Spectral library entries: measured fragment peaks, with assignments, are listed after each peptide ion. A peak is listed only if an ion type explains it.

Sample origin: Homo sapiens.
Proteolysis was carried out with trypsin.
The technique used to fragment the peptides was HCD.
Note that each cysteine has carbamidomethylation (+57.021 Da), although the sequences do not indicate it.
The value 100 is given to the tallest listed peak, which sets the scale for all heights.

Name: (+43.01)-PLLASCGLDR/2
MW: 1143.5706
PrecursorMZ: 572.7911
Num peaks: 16
141.066 45 b1
157.133 3 internal LA-CO
175.119 19 y1
185.128 2 internal LA
226.155 24 a2
254.149 77 b2
339.241 2 a3
367.234 24 b3
438.270 7 b4
460.249 7 y4
620.279 10 y5
707.314 52 y6
760.344 2 y7-H2O
778.350 100 y7
891.435 55 y8
1004.520 11 y9
Confidence: secure, 99%

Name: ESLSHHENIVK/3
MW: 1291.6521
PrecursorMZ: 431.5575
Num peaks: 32
110.071 28 imm. H
129.102 75 y1-H2O
130.086 79 y1-NH3
147.113 83 y1
173.128 72 internal SL-CO
189.087 13 a2
197.103 13 internal SH-CO
199.071 26 b2-H2O
201.123 16 internal SL
225.098 53 internal SH
244.093 11 internal EN
246.181 37 y2
267.109 9 internal HE
357.176 10 internal ENI
362.157 14 internal SHH
370.208 12 y6^2+
381.151 14 internal HEN
401.677 14 b7-H2O^2+
425.553 9 parent-H2O^3+
438.738 27 y7^2+
458.699 100 b8-H2O^2+
473.309 16 y4
482.254 57 y8^2+
494.235 26 internal HENI
515.240 15 b9-H2O^2+
518.208 11 internal HHEN
538.796 17 y9^2+
602.351 20 y5
673.303 17 b6-H2O
739.409 61 y6
802.347 13 b7-H2O
916.391 38 b8-H2O
Confidence: secure, 99%

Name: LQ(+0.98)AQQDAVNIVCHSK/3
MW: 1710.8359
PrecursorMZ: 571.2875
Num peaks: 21
147.112 31 y1
200.103 28 internal AQ
215.139 92 a2
243.133 63 b2
244.092 23 internal QD
371.203 31 y3
531.233 55 y4
627.300 20 y11-NH3^2+
630.302 92 y5
685.312 20 b6
691.339 17 y12-NH3^2+
691.837 17 y12-NH3^2+ iso1
735.361 39 y13^2+
743.383 27 y6
756.353 21 b7
791.378 16 y14-NH3^2+
857.430 100 y7
956.500 29 y8
1027.541 17 y9
1142.554 35 y10
1270.629 16 y11
Confidence: secure, 99%